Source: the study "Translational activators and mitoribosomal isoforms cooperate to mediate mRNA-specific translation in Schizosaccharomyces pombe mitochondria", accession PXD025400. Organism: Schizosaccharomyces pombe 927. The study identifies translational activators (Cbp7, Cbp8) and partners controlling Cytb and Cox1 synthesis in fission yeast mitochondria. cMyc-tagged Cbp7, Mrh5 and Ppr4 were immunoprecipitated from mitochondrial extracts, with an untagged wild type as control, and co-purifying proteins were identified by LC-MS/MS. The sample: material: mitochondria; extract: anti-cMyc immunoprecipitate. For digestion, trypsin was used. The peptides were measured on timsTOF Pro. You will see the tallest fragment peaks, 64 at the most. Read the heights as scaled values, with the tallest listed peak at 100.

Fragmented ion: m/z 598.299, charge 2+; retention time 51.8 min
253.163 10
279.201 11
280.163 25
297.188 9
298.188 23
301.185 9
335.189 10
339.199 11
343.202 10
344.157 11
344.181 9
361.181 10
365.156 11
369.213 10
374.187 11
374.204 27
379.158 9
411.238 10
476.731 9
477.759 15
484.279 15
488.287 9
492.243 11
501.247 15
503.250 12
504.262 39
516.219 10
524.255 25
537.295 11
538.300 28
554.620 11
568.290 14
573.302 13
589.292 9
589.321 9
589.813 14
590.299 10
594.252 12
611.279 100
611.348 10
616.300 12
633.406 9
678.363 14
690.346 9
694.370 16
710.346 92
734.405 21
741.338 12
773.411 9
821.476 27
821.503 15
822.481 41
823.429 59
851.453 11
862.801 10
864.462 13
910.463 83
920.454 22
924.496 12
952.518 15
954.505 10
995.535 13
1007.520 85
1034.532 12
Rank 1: STPSLVSYGER 0.99
Modifications: none
Calculated mass: 1194.5881 Da
Matched intensity: 43%
Backbone bonds with an ion: 7 of 10
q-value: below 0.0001
From protein: Heat shock protein homolog pss1 (pss1, O59838)
Taxon: Schizosaccharomyces pombe
Measured neutral mass: 1194.583 Da
Marked peaks: y3+ +GER (361.181); y4+ +Y (524.255); y5+ +S (611.279); y6+ +V (710.346); y7+ +L (823.429); y8+ +S (910.463); y9+ +P (1007.520); y9++ (504.262); y3-NH3+ (344.157); y5-NH3+ (594.252); precursor-H2O++ (589.292); PSLVS internal (484.279)